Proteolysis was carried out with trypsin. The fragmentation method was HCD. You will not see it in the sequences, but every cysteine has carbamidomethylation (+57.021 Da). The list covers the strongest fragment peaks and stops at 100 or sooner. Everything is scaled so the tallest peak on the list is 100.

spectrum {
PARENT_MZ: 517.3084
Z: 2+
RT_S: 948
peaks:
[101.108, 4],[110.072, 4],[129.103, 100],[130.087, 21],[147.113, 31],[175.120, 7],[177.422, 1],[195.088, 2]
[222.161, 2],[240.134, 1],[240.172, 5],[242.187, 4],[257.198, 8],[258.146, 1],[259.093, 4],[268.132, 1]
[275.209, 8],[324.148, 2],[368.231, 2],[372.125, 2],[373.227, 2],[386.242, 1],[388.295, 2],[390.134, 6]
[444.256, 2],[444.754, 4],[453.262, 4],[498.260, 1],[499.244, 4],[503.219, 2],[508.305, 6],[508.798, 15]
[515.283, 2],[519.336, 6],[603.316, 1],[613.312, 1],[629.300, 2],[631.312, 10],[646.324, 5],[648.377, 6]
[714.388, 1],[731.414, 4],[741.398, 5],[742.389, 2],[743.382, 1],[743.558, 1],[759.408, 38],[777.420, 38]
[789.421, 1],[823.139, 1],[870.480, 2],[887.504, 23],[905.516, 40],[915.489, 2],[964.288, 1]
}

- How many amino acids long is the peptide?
  It has 8 residues.

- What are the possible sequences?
  KKEEMLKK
Match confidence: 0.99

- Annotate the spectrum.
  101.108 a1; 129.103 y1-H2O; 130.087 y1-NH3; 147.113 y1; 240.172 b2-NH3; 242.187 LK internal; 257.198 b2; 258.146 b4++; 259.093 EE internal; 275.209 y2; 368.231 b3-H2O; 372.125 EEM-H2O internal; 373.227 MLK internal; 386.242 b3; 388.295 y3; 390.134 EEM internal; 444.256 b7++; 453.262 y7++; 498.260 b4-NH3; 503.219 EEML internal; 508.305 precursor-H2O++; 508.798 precursor-NH3++; 515.283 b4; 519.336 y4; 629.300 b5-NH3; 646.324 b5; 648.377 y5; 731.414 a6; 741.398 b6-H2O; 742.389 b6-NH3; 759.408 b6; 777.420 y6; 870.480 b7-NH3; 887.504 b7; 905.516 y7

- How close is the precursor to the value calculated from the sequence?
  Using the theoretical m/z of 517.3074, one obtains an error of +2.0 ppm.

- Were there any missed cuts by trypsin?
  3 left uncut: after K1, K2 and K7.

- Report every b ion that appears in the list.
  b2, b3, b4, b5, b6 and b7.